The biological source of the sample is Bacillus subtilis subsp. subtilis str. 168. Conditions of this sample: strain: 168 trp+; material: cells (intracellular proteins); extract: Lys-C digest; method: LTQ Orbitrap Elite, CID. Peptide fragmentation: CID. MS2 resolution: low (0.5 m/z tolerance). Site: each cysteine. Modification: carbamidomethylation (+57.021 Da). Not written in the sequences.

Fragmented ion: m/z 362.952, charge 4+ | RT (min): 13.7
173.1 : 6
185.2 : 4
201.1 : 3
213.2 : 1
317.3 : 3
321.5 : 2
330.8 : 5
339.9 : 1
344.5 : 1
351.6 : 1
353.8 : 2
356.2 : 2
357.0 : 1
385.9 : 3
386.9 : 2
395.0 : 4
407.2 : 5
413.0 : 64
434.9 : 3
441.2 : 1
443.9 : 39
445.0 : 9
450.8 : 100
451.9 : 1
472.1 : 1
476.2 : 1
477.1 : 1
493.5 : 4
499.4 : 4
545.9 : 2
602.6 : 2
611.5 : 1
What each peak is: y5^2 (330.8), y6^2 (395.0), y9^3 (413.0), y10^3 (450.8)
Potential peptides:
1. VIREYQIERDK (0.99)
Modified residues: none
Elemental formula: C63H105N19O20
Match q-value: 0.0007
Taxon: Bacillus subtilis
Measured neutral mass: 1447.779 Da